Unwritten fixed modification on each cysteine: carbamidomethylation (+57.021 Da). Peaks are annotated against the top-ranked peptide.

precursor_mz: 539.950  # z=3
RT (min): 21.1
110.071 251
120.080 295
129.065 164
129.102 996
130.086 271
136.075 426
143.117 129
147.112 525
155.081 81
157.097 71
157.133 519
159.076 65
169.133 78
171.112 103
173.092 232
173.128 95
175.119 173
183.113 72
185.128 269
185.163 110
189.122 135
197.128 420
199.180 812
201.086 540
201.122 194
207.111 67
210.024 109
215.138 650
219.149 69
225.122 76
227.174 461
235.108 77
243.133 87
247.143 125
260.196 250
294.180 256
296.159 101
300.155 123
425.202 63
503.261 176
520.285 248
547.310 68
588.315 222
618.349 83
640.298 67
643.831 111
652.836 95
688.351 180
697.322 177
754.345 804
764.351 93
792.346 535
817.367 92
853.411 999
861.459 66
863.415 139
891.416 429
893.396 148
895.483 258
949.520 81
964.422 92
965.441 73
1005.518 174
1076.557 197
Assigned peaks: 147.11: y1; 260.20: y2; 547.31: y5; 618.35: y6; 861.46: y8; 1005.52: y10; 503.26: y10^2+; 1076.56: y11; 588.32: y12^2+; 652.84: y13^2+; 688.35: y14^2+; 243.13: b2; 129.10: y1-H2O; 130.09: y1-NH3; 643.83: y13-H2O^2+; 225.12: b2-H2O; 296.16: b3-H2O; 425.20: b4-H2O; 215.14: a2; 300.16: internal AEV
Putative peptide: EIAEVAGSDKASAELK
Reliability: 0.99
Alternative assignments: none in contention
Mods: none
Molecular formula: C68H116N18O27
Monoisotopic mass: 1616.8257 Da
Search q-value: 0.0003

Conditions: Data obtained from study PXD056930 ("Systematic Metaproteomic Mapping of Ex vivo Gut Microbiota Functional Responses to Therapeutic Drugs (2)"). Ex vivo fecal microbiota cultured with drugs; proteins trypsin-digested; label-free nanoLC-MS/MS on C18 tip column, 1 h gradient, Orbitrap Exploris 480, DDA top-15 HCD. Experimental condition: organism: human gut metagenome; material: feces (ex vivo cultured gut microbiota). The sample was digested using trypsin. Fragment spectra were generated by HCD and measured on Orbitrap Exploris 480.